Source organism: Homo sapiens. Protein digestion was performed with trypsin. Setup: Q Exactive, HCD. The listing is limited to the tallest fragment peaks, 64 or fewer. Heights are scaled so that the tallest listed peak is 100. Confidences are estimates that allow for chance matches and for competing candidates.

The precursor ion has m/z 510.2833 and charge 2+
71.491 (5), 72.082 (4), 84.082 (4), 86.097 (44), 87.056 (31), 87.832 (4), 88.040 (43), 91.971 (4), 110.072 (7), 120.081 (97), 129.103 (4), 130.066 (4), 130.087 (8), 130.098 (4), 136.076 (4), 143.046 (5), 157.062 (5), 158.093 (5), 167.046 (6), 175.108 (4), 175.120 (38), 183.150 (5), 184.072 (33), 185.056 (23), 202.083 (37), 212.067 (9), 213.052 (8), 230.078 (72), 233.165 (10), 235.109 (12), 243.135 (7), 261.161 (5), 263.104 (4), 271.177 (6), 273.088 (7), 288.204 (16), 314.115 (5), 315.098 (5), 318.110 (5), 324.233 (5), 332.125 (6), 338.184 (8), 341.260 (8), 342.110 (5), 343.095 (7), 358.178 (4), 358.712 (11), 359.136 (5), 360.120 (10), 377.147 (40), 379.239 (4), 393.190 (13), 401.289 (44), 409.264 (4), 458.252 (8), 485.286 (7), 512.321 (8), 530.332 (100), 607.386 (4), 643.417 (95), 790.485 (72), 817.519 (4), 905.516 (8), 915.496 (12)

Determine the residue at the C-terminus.
That is arginine (R).

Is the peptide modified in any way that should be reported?
No, none.

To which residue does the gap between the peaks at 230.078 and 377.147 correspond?
That is a gap of 147.069, so it matches phenylalanine (F) (residue mass 147.068).

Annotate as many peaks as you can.
175.12: y1 +R
288.20: y2 +L
401.29: y3 +L
530.33: y4 +E
643.42: y5 +L
790.49: y6 +F
905.52: y7 +D
230.08: b2 +ND
377.15: b3 +F
158.09: y1-NH3
271.18: y2-NH3
512.32: y4-H2O
212.07: b2-H2O
213.05: b2-NH3
359.14: b3-H2O
360.12: b3-NH3
87.06: a1
202.08: a2
233.17: int. FL-CO
235.11: int. DF-CO
243.14: int. LE
261.16: int. FL
263.10: int. DF
86.10: imm L/I
88.04: imm D
120.08: imm F

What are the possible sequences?
NDFLELLR (prob. 0.99)

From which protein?
DNA/RNA-binding protein KIN17 (KIN, O60870), residues 74 to 81.

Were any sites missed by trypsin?
None were missed.

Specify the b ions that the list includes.
b2 and b3.

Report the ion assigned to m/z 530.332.
The peak at m/z 530.332 is y4: the last 4 residues (ELLR), charge 1+.